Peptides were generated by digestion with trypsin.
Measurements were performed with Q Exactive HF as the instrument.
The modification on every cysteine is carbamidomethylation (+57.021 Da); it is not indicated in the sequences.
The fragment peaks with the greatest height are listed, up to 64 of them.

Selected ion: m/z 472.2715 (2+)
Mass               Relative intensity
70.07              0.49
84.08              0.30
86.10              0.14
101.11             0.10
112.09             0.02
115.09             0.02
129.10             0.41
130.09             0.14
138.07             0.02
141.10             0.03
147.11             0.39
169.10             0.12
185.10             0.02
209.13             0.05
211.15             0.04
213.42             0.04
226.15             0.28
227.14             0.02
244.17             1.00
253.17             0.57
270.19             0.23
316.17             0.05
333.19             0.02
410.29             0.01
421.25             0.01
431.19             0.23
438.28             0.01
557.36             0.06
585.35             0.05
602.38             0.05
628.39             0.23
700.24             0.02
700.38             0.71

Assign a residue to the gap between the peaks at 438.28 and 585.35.
It works out to 147.07, which fits phenylalanine (F) (residue mass 147.07).

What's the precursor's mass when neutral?
942.528 Da. Working: subtract the proton mass 1.00728 from the m/z, then multiply by 2.

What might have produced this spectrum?
LRPAFDPK
Probability correct: 99%

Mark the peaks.
70.07: P immonium, 84.08: K-NH3 immonium, 86.10: L/I immonium, 101.11: K immonium, 112.09: R-NH3 immonium, 129.10: y1-H2O, 130.09: y1-NH3, 141.10: PA-CO internal, 147.11: y1, 169.10: PA internal, 226.15: y2-H2O, 227.14: y2-NH3, 244.17: y2, 253.17: b2-NH3, 270.19: b2, 316.17: PAF internal, 410.29: a4, 421.25: b4-NH3, 431.19: PAFD internal, 438.28: b4, 557.36: a5, 585.35: b5, 700.38: b6

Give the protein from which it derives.
Beta-ketothiolase (SAMN04488557_2762, A0A1I7NQC3, Hyphomicrobium facile), residues 234 to 241; it is shared, with other genes numbering 1.

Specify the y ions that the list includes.
y1 and y2.

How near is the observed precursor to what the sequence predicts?
Compared with the calculated m/z (472.2716), the error amounts to -0.3 ppm.

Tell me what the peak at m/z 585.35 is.
The annotation at m/z 585.35 is b5, which stands for the first 5 residues (LRPAF), charge 1+.